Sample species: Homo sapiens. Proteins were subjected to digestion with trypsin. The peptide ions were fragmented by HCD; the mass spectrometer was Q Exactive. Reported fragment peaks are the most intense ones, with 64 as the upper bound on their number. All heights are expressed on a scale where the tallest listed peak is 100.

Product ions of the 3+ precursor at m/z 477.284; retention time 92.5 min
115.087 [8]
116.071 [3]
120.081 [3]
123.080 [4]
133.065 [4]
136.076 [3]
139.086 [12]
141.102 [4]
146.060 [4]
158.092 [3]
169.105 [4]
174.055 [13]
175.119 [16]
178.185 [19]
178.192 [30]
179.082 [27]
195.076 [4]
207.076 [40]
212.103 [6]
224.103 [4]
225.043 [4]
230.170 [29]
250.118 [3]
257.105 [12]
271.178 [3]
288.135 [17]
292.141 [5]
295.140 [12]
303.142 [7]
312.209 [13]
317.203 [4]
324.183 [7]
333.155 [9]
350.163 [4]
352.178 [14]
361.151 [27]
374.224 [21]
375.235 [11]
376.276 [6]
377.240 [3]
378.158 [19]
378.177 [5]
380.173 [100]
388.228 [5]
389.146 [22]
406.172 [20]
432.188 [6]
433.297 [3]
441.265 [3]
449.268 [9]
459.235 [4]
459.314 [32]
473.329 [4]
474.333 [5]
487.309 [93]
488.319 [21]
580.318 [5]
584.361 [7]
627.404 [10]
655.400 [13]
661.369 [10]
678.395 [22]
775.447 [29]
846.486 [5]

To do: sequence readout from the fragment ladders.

In neutral form, the 3+ precursor at m/z 477.284 has a mass of 1428.830 Da.

Here is the y series, read from the C-terminus and starting from water plus a proton (19.018):
y1 175.119: +156.101 = R
y3 375.235: +200.116 = a gap consistent with L/I + S, or T + V
y4 488.319: +113.084 = L/I
y5 678.395: +190.076 = W(+3.99)
y6 775.447: +97.052 = P
y7 846.486: +71.039 = A
Between the last y ion and the whole peptide (MH+): 583.35 = an unassigned stretch

b series, read from the N-terminus, starting from a proton (1.007):
b1 317.203: +316.196 = S with the terminal +229.16
b2 374.224: +57.021 = G
b3 487.309: +113.085 = L/I
b4 584.361: +97.052 = P
b5 655.400: +71.039 = A

Sequence with mass gaps: (+229.16)-SGLPAPW(+3.99)L[200.116 Da]R. Any L could be I.

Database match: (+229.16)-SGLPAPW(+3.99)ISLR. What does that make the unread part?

The gap of 200.116 is SL, calculated 200.116.
Calculated mass 1428.829 Da; observed 1428.830 Da.

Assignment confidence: fairly confident
Matched peaks: 158.092: y1-17 | 175.119: y1 | 230.170: intact tag | 271.178: y2-17 | 317.203: b1 | 374.224: b2 | 375.235: y3 | 388.228: y6^2 | 459.314: a3 | 487.309: b3 | 488.319: y4 | 584.361: b4 | 627.404: a5 | 655.400: b5 | 661.369: y5-17 | 678.395: y5 | 775.447: y6 | 846.486: y7